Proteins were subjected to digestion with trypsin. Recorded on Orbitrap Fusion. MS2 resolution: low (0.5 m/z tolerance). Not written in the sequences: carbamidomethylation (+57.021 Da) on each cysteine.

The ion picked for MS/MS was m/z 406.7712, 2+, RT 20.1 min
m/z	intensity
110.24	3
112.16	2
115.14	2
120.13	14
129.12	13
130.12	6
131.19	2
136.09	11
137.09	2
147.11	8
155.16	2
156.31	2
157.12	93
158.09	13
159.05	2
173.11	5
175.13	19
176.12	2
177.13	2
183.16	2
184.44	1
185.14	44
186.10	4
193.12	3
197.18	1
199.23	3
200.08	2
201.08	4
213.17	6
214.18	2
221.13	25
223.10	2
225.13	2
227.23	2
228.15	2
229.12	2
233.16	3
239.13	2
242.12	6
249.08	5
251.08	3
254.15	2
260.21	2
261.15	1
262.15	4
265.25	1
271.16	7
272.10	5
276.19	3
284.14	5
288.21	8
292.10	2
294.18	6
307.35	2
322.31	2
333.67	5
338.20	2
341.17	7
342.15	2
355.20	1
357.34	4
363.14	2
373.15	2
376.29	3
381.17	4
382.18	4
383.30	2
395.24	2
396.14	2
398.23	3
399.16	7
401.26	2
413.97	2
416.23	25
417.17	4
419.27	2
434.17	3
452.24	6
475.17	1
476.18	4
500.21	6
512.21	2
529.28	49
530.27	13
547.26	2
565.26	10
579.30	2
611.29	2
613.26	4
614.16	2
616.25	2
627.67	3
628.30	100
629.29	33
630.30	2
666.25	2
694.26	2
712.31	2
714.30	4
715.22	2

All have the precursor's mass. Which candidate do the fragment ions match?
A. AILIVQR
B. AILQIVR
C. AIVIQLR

C.

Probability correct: 98%
Fragment ions: 175.13 y1 | 288.21 y2 | 416.23 y3 | 529.28 y4 | 628.30 y5 | 185.14 b2 | 284.14 b3 | 271.16 y2-NH3 | 157.12 a2 or y1-H2O | 417.17 y3+i | 530.27 y4+i | 629.29 y5+i